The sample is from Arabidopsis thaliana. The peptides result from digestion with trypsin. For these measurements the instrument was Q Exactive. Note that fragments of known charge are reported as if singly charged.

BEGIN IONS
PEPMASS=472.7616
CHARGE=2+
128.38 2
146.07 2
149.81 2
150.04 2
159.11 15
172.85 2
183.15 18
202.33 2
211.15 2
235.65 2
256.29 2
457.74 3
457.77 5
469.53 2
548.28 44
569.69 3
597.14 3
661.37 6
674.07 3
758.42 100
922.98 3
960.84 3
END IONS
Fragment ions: 548.28 -> y5; 661.37 -> y6 +I; 758.42 -> y7 +P; 159.11 -> a2; 183.15 -> PI-CO internal; 211.15 -> PI internal
Leading candidate: SVPINGTTR
Confidence: 90%
PTMs: none
Chemical formula: C39H69N13O14
Calculated mass: 943.5087 Da
Mass error: -0.0 ppm
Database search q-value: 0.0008
Neutral mass: 943.509 Da
Residues the ladder does not order: S1-V2, N5-R9